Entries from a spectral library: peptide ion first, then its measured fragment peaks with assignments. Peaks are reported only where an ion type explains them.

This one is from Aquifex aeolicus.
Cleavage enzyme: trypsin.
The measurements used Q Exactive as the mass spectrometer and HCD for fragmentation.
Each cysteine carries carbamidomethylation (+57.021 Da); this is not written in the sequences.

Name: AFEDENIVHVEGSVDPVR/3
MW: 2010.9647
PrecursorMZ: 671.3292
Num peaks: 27
175.119 213 y1
191.118 999 a2
200.139 63 NI-CO internal
219.113 303 b2
227.065 53 ED-H2O internal
228.133 61 NI internal
237.134 86 VH internal
245.076 57 ED internal
249.123 117 FE-CO internal
277.117 82 FE internal
359.119 83 DEN internal
371.240 741 y3
486.266 61 y4
547.783 171 y10^2+
597.321 147 y11^2+
711.385 67 y7-H2O
729.392 151 y7
775.403 55 y14^2+
775.898 59 y14^2+ isotope
832.916 228 y15^2+
858.429 250 y8
888.433 72 y16-H2O^2+
888.928 109 y16-NH3^2+
897.438 282 y16^2+
957.494 324 y9
1094.555 366 y10
1193.626 156 y11
Confidence: near certain